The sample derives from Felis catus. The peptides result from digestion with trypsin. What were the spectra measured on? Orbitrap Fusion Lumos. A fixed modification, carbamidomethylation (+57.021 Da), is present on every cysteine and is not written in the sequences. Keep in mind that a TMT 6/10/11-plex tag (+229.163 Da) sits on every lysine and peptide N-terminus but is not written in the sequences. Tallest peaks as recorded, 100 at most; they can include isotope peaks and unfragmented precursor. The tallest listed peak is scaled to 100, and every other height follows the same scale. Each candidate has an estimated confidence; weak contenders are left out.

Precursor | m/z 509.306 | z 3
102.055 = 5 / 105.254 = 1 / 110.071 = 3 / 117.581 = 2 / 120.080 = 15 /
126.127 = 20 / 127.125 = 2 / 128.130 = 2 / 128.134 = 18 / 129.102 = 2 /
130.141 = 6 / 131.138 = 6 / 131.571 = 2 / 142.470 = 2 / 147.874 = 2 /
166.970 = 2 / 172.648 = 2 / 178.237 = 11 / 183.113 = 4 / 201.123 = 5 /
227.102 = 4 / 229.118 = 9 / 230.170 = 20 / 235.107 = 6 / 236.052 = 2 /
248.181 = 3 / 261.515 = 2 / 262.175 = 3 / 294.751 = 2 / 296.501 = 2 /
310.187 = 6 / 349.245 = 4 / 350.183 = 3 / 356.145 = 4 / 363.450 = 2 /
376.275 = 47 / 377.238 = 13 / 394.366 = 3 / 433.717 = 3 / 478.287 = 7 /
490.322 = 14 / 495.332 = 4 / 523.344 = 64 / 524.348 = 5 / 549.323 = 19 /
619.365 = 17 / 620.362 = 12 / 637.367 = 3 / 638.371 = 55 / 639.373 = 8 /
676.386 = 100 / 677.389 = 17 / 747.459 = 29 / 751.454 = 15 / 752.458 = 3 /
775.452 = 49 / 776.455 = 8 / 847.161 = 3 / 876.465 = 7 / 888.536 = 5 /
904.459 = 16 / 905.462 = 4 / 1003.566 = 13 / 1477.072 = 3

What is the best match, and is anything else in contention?
FIEGVLDFK - near certain, 99%

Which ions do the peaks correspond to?
376.275: y1 | 523.344: y2 | 262.175: y2^2+ | 638.371: y3 | 751.454: y4 | 377.238: b1 | 490.322: b2 | 619.365: b3 | 676.386: b4 | 775.452: b5 | 888.536: b6 | 1003.566: b7 | 620.362: y3-H2O | 349.245: a1 | 747.459: a5 | 201.123: int(LD-CO) | 229.118: int(LD) | 102.055: imm E | 120.080: imm F | 230.170: whole tag | 126.127: reporter | 127.125: reporter | 128.130: reporter | 128.134: reporter | 130.141: reporter | 131.138: reporter | 524.348: y2 isotope | 639.373: y3 isotope | 677.389: b4 isotope | 752.458: y4 isotope | 776.455: b5 isotope